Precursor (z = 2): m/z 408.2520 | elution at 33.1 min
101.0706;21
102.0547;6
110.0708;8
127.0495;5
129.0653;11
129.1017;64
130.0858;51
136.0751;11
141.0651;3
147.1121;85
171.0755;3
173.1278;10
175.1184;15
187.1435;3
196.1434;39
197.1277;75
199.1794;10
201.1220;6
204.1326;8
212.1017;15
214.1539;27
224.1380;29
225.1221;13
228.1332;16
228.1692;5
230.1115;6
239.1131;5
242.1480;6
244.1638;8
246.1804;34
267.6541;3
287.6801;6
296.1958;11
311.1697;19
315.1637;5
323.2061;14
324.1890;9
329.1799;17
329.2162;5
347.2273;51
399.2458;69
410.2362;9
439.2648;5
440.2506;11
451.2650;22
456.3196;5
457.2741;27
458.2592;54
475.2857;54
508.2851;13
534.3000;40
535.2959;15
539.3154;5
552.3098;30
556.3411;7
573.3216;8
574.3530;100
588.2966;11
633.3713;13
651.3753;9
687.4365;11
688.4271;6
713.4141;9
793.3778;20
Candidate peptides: {"QLVQTVK": 0.99}
Modified residues: none; Monoisotopic mass: 814.4913 Da; Error: -2.2 ppm; Explained intensity: 69%; Cleavages seen: 6 of 6; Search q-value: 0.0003; Protein match: ADP-heptose--LPS heptosyltransferase II, putative (VC_0223, Q9KVC3); Organism: Vibrio cholerae; Observed mass: 814.489 Da
Peak labels:
mz,ion
147.1121,y1
246.1804,y2
347.2273,y3
475.2857,y4
574.3530,y5
287.6801,y5^2+
687.4365,y6
242.1480,b2
129.1017,y1-18
130.0858,y1-17
228.1692,y2-18
329.2162,y3-18
457.2741,y4-18
458.2592,y4-17
556.3411,y5-18
224.1380,b2-18
225.1221,b2-17
323.2061,b3-18
324.1890,b3-17
451.2650,b4-18
552.3098,b5-18
651.3753,b6-18
101.0706,a1
214.1539,a2
399.2458,precursor-18^2+
173.1278,TV-28 internal
201.1220,TV internal
212.1017,QT-18 internal
228.1332,VQ internal
230.1115,QT internal
311.1697,VQT-18 internal
329.1799,VQT internal

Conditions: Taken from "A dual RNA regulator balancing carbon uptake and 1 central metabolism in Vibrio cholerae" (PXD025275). The sample analysed here came from Vibrio cholerae O1 biovar El Tor str. N16961. Sample conditions: material: cell lysate immunoprecipitate; genotype: wild type with SPA-tagged vcdP over-expression plasmid; treatment: anti-FLAG pull-down; medium: LB; time: mid-log phase. Proteins were digested with trypsin. The instrument in this experiment was Q Exactive Plus; ions were fragmented by HCD.